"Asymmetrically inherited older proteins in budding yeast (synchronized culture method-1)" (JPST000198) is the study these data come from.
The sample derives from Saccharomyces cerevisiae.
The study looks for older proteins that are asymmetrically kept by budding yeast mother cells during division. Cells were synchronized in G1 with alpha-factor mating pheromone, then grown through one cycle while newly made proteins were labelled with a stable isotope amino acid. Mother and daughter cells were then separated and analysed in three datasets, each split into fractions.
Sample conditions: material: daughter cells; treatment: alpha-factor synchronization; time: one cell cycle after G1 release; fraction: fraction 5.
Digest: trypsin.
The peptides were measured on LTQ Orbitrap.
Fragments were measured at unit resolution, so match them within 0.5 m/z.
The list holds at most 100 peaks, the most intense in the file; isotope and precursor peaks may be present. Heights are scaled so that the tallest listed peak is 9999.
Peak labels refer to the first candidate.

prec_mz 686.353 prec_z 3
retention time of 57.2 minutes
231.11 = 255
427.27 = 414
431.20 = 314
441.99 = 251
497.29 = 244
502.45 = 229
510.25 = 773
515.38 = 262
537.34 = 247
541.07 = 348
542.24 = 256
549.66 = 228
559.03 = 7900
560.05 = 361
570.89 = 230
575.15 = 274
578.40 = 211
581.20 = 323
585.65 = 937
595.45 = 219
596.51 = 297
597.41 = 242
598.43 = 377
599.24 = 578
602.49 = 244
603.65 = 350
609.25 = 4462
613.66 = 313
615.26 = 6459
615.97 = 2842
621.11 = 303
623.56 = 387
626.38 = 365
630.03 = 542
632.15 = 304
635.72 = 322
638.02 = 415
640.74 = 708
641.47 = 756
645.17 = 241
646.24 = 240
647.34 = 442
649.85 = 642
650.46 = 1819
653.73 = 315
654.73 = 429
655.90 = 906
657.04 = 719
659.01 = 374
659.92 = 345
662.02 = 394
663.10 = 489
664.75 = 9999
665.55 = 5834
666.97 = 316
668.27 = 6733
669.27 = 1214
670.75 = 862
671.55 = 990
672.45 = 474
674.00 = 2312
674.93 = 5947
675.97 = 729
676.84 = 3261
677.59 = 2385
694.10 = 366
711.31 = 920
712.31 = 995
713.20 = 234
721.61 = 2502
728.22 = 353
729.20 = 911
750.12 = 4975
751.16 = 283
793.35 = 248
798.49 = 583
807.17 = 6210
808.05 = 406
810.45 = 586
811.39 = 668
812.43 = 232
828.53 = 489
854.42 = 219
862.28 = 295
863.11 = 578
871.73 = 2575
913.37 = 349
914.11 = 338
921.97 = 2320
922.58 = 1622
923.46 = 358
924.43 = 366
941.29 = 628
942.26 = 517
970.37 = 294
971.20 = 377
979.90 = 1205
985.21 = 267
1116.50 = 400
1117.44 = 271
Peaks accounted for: 559.03 is b5; 560.05 is b5 M+1; 615.26 is y11^2+; 615.97 is b6; 664.75 is y12^2+; 674.00 is y6; 721.61 is y13^2+; 729.20 is b7; 750.12 is y14^2+; 807.17 is y15^2+; 871.73 is y16^2+; 921.97 is y17^2+; 941.29 is b9; 979.90 is y18^2+; 1116.50 is y10; 1117.44 is y10 M+1
Proposed peptides: {"VDTENGIVIPHAHGDEVVR": "confident, 99%"}
Modified residues: none; Formula: C88H141N27O30; Calculated mass: 2056.0338 Da; Explained intensity: 44%; Protein match: Uncharacterized WD repeat-containing protein YNL035C (YNL035C, P53962); Position in protein: 278-296; Organism: Saccharomyces cerevisiae; Neutral mass: 2056.037 Da